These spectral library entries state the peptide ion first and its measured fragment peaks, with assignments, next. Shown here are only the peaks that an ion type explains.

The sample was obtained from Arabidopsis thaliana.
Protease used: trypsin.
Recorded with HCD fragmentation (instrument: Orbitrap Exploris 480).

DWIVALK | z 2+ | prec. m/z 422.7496
    129.1029 22 <y1-H2O>
    130.0867 7 <y1-NH3>
    147.1133 30 <y1>
    159.0921 10 <imm(W)>
    171.1140 7 <internal VA>
    185.1657 11 <internal IV-CO>
    213.1608 19 <internal IV>
    260.1973 30 <y2>
    274.1198 100 <a2>
    284.1046 16 <b2-H2O>
    284.1978 37 <internal IVA>
    302.1154 35 <b2>
    331.2352 33 <y3>
    356.7244 8 <y6-NH3++>
    430.3029 36 <y4>
    543.3880 67 <y5>
    729.4747 7 <y6>
Chance of being right: 0.99

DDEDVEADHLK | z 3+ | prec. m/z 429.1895
    129.1028 65 <y1-H2O>
    130.0871 20 <y1-NH3>
    147.1133 33 <y1>
    203.0667 71 <a2>
    231.0622 54 <b2>
    324.1314 23 <internal ADH>
    347.6808 64 <y6-H2O++>
    360.1049 22 <b3>
    397.2573 32 <y3>
    453.1720 14 <internal EADH>
    512.2848 29 <y4>
    583.3209 75 <y5>
    694.3543 30 <y6-H2O>
    712.3651 100 <y6>
    811.4321 24 <y7>
Chance of being right: 0.99

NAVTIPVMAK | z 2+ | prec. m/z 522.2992
    129.1026 21 <y1-H2O>
    143.1184 4 <internal AV-CO>
    147.1131 12 <y1>
    158.0929 68 <a2>
    169.1342 7 <internal PV-CO>
    171.1141 4 <internal AV>
    186.0880 65 <b2>
    197.1291 16 <internal PV>
    201.1241 8 <y2-NH3>
    215.1404 6 <internal TI>
    218.1510 9 <y2>
    267.1461 4 <b3-H2O>
    268.1304 8 <b3-NH3>
    285.1567 30 <b3>
    328.1698 15 <internal PVM>
    349.1915 20 <y3>
    368.1942 6 <b4-H2O>
    399.2078 16 <internal PVMA>
    448.2602 4 <y4>
    545.3130 100 <y5>
    658.3982 14 <y6>
    759.4463 46 <y7>
    858.5146 28 <y8>
Chance of being right: 0.99

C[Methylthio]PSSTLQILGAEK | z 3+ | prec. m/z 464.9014
    129.0663 21 <internal GA>
    129.1027 37 <y1-H2O>
    130.0868 19 <y1-NH3>
    143.1185 14 <internal LG-CO>
    147.1133 40 <y1>
    171.1135 13 <internal LG>
    258.1456 30 <y2-H2O>
    276.1564 25 <y2>
    334.0896 15 <b3>
    347.1944 12 <y3>
    404.2149 100 <y4>
    504.1599 39 <b5-H2O>
    517.2992 80 <y5>
    522.1691 21 <b5>
    617.2461 13 <b6-H2O>
    630.3839 45 <y6>
    635.2535 15 <b6>
    741.4153 25 <y7-NH3>
    763.3141 18 <b7>
Chance of being right: 0.99

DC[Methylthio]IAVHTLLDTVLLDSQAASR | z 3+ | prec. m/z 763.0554
    175.1194 12 <y1>
    199.1811 17 <internal LL-CO>
    227.1777 7 <internal LL>
    237.0388 7 <a2>
    262.1524 11 <y2>
    333.1896 11 <y3>
    378.1162 9 <b3>
    404.2271 20 <y4>
    449.1515 7 <b4>
    532.2833 7 <y5>
    601.3071 6 <y6-H2O>
    605.7842 9 <b11-H2O++>
    614.7911 13 <b11++>
    619.3181 51 <y6>
    685.2828 11 <b6>
    734.3433 100 <y7>
    786.3230 7 <b7>
    830.4091 6 <y8-NH3>
    847.4279 81 <y8>
    881.4119 7 <b8-H2O>
    899.4141 26 <b8>
    960.5139 61 <y9>
    1012.5001 16 <b9>
    1127.5273 18 <b10>
    1210.5588 30 <b11-H2O>
    1228.5728 22 <b11>
    1309.6335 15 <b12-H2O>
    1327.6479 9 <b12>
Chance of being right: 0.99